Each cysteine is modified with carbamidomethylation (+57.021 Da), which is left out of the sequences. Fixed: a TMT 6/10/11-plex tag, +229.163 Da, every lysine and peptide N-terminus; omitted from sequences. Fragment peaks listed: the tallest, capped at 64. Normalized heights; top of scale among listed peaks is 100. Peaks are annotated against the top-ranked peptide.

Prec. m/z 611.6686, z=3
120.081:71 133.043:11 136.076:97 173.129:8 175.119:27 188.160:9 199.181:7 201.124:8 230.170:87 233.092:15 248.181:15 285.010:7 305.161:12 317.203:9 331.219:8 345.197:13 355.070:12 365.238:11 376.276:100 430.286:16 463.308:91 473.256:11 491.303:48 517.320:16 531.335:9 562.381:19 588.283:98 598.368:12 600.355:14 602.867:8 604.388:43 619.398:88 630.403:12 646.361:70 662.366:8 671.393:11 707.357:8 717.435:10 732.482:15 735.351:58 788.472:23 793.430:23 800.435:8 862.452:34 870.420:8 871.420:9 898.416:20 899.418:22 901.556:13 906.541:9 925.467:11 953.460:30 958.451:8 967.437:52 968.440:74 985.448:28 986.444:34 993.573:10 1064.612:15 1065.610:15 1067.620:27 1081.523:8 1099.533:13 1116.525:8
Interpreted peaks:
  376.28 y1+ +K
  491.30 y2+ +D
  604.39 y3+ +L
  331.22 b1+ +T
  430.29 b2+ +V
  531.34 b3+ +T
  646.36 b4+ +D
  793.43 b5+ +F
  953.46 b6+ +C
  1116.53 b7+ +Y
  925.47 a6+
  120.08 immonium F
  133.04 immonium C(cam)
  136.08 immonium Y
  230.17 whole tag
Sequence: TVTDFCYLLDK [0.99]
Theoretical neutral mass: 1831.9796 Da
Intensity explained: 37%
Protein match: Protein SCAI (SCAI, Q8N9R8)
Position in protein: 58-68

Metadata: Organism(s): Homo sapiens. The enzyme used for digestion was trypsin. Instrument used: Q Exactive. Fragmentation used: HCD.